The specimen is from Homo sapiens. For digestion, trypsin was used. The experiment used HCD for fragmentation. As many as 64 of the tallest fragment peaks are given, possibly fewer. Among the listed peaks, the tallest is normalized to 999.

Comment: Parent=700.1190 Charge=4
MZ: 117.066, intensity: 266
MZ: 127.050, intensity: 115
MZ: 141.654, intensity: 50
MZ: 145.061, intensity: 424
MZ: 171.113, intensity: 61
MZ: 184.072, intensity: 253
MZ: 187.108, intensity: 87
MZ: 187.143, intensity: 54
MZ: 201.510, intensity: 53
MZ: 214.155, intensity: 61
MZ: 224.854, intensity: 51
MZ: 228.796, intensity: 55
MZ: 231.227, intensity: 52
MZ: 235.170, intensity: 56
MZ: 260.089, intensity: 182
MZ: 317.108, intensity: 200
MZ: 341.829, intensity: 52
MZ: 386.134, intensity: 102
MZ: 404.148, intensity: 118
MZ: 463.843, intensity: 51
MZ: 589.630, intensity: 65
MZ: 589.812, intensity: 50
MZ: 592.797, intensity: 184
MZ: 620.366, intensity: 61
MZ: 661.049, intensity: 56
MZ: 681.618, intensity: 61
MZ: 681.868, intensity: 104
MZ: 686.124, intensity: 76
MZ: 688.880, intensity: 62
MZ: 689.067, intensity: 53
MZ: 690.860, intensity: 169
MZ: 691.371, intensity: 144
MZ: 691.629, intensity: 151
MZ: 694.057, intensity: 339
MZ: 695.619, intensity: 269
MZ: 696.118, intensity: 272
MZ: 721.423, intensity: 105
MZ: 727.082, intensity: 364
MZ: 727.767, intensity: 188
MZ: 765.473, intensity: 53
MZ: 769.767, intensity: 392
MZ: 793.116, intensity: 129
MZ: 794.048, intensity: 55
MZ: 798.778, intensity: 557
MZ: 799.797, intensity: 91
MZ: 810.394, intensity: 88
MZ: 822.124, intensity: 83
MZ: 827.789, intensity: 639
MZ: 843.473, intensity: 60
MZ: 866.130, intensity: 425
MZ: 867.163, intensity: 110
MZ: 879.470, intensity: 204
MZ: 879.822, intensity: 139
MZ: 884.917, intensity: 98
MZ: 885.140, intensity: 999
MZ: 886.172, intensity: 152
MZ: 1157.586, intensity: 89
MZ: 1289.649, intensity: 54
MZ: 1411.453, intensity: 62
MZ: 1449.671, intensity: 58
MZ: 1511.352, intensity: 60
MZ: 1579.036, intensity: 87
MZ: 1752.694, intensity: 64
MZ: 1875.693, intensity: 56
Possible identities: {"GSGDSSQVTQVSPQRIALRLRPDDSK": "90%"}
Mods: none | Monoisotopic mass: 2796.4478 Da | Precursor mass error: -0.3 ppm | Bonds covered: 7 of 25 | From protein: Integrin beta-3 (ITGB3, P05106) | Residues: 99-124 | Protein's organism: Homo sapiens | Order not shown by the fragments: G1-S2, T9-K26
Annotated peaks:
* 694.057 = y18 3+
* 727.082 = y19 3+
* 769.767 = y20 3+
* 798.778 = y21 3+
* 827.789 = y22 3+
* 866.130 = y23 3+
* 885.140 = y24 3+
* 145.061 = b2
* 317.108 = b4
* 127.050 = b2-H2O
* 184.072 = b3-H2O
* 386.134 = b5-H2O
* 117.066 = a2
* 695.619 = parent-H2O 4+
* 187.108 = internal VS
* 260.089 = internal SGD